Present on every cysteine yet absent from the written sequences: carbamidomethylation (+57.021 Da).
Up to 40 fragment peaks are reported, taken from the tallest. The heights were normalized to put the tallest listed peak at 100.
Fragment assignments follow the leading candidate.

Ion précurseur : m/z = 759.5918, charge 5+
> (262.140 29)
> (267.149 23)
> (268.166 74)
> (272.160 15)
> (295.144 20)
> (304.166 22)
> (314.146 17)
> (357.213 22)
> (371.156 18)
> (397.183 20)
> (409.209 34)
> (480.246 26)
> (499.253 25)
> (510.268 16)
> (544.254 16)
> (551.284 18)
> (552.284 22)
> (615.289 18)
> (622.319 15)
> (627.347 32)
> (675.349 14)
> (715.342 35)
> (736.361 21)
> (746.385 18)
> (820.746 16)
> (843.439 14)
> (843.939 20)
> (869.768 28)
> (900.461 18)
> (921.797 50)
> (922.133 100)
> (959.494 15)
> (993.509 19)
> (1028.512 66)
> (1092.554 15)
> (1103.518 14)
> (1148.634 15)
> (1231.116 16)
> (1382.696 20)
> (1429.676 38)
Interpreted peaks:
mz,ion
262.140,y(2)+
409.209,y(3)+
480.246,y(4)+
551.284,y(5)+
622.319,y(6)+
736.361,y(7)+
1103.518,y(10)+
1429.676,y(14)+
715.342,y(14)++
843.439,y(16)++
1028.512,y(20)++
1092.554,y(21)++
820.746,y(23)+++
869.768,y(24)+++
921.797,y(26)+++
959.494,y(27)+++
357.213,b(4)+
675.349,b(8)+
746.385,b(9)+
268.166,b(3)-H2O+
900.461,b(11)-H2O+
267.149,internal FF-CO
272.160,internal TIG
295.144,internal FF
304.166,internal GVF
371.156,internal PGTD
499.253,internal PGTDK
552.284,internal FFEK
627.347,internal PGTDKK
843.939,y(16)++ isotope
922.133,y(26)+++ isotope
Suggested sequence: ITAAFGGGAATIGVFFEKPGTDKKPGTAGFYNAAAFDK
P(correct): 0.90
PTMs: none; Molecular formula: C176H261N43O51; Calculated mass: 3792.9152 Da; Precursor error: +2.0 ppm; Intensity explained: 85%; Cleavages seen: 18 of 37; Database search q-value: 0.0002; Source protein: Enoyl-[acyl-carrier-protein] reductase [NADH] (fabV, A0A191W4L6); Observed mass: 3792.923 Da; Residues whose order the peaks leave open: I1-A4, F5-G8, A10-T11, G13-V14, F16-E17, P19-D22, P25-A28, G29-Y31, D37-K38

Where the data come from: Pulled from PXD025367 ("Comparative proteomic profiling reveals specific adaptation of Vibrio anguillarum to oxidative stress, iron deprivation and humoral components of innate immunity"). The sample comes from Vibrio anguillarum. Proteolytic enzyme: trypsin. Note that the data were acquired on Q Exactive with HCD fragmentation.